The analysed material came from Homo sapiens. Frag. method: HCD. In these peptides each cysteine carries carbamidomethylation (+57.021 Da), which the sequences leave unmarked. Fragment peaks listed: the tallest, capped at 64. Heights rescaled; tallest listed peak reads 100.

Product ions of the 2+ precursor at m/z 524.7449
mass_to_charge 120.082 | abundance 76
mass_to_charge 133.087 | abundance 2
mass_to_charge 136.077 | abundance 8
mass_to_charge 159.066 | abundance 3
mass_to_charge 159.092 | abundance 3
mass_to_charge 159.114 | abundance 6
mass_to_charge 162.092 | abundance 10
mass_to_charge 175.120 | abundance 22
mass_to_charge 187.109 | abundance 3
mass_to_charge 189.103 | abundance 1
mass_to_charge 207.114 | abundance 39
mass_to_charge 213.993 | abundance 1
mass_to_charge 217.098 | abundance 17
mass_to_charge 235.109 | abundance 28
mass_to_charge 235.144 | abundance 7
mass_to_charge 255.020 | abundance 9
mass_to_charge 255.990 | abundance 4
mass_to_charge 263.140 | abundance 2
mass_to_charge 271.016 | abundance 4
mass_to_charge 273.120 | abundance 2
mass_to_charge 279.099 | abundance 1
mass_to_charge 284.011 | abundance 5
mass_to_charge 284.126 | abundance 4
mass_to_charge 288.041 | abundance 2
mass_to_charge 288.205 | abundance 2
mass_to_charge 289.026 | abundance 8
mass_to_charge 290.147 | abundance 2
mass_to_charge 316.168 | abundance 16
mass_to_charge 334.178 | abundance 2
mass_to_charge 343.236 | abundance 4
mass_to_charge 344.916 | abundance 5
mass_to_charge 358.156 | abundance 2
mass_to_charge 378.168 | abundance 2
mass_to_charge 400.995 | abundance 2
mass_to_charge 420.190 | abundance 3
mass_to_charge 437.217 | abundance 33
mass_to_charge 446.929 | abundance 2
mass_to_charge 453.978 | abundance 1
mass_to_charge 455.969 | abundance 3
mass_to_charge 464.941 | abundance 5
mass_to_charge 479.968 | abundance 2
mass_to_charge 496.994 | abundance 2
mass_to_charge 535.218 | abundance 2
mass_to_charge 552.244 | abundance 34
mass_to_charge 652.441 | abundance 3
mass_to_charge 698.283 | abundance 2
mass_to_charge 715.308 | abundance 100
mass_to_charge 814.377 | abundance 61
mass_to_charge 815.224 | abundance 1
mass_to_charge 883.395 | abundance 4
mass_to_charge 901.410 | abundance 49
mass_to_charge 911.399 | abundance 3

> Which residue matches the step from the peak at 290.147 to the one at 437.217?
Delta = 147.070; match: phenylalanine (F) (residue mass 147.068).

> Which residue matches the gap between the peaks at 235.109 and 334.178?
Observed difference: 99.069. Matching residue: valine (V). Residue mass: 99.068.

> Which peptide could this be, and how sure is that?
FSVYDFDR
Assignment confidence: very high

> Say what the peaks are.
{"175.120": "y1", "290.147": "y2", "437.217": "y3", "552.244": "y4", "715.308": "y5", "358.156": "y5 2+", "814.377": "y6", "901.410": "y7", "235.109": "b2", "334.178": "b3", "273.120": "y2-NH3", "420.190": "y3-NH3", "535.218": "y4-NH3", "698.283": "y5-NH3", "883.395": "y7-H2O", "217.098": "b2-H2O", "316.168": "b3-H2O", "207.114": "a2", "159.114": "internal SV-CO", "187.109": "internal SV", "235.144": "internal VY-CO", "263.140": "internal VY", "279.099": "internal YD", "378.168": "internal VYD", "120.082": "imm. F", "136.077": "imm. Y"}